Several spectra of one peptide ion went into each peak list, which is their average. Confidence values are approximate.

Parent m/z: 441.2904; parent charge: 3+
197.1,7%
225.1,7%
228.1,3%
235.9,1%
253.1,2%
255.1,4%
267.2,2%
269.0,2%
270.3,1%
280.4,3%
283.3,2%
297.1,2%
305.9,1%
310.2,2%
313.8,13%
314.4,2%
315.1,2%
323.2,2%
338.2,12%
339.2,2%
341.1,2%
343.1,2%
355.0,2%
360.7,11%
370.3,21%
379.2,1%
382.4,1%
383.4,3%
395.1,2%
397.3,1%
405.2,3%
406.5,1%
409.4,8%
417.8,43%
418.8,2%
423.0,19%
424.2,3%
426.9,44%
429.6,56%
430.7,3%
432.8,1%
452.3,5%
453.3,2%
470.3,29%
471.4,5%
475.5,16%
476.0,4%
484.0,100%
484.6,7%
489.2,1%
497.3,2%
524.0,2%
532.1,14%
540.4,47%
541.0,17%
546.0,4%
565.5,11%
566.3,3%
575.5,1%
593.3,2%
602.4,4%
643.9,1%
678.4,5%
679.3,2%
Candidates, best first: {"EILNLLRPLIK": 0.99}
Mods: none
Molecular formula: C62H112N16O15
Cleavages seen: 6 of 10
From protein: Sulfite reductase [NADPH] subunit beta (sir1, Q1K9C2)
Location: 1420-1430
Species: Schizosaccharomyces pombe
Order taken from the database: E1-I2, N4-L5, R7-P8, I10-K11
Assignments:
225.1: b(2)-H2O
313.8: y(5)++
338.2: b(3)-H2O
360.7: y(9)+++
370.3: y(6)++
426.9: y(7)++ or b(7)++
470.3: y(4) or b(4)
475.5: b(8)++
484.0: y(8)++
532.1: b(9)++
540.4: y(9)++

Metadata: organism=Schizosaccharomyces pombe. The fragmentation method was CID. The fragment scans are low resolution (about ±0.5 m/z).